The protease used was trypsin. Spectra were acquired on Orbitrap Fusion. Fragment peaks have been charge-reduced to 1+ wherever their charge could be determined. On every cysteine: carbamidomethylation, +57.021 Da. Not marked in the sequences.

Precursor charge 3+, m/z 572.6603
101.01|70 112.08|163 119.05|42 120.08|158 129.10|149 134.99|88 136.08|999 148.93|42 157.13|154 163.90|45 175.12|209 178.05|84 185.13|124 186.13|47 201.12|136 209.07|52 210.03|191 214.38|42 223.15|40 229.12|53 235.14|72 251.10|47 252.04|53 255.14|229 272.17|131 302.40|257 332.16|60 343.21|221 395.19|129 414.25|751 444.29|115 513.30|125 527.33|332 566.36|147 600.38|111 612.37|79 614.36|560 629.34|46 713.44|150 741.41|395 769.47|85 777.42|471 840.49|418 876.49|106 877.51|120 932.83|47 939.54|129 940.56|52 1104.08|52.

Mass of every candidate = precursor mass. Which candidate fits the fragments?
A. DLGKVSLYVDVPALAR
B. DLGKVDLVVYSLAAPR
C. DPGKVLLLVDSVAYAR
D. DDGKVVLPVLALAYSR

B
b and y ions matched to peaks: 7 for A, 13 for B, 1 for C and 1 for D.

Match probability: 99%
Peak labels: y(1) (175.12) | y(2) (272.17) | y(3) (343.21) | y(4) (414.25) | y(5) (527.33) | y(6) (614.36) | y(7) (777.42) | y(8) (876.49) | b(2) (229.12) | b(5) (513.30) | b(7) (741.41) | b(8) (840.49) | b(9) (939.54) | y(2)-NH3 (255.14) | a(2) (201.12) | int LA-CO (157.13) | int LA (185.13) | int GK (186.13) | int YS (251.10) | imm Y (136.08)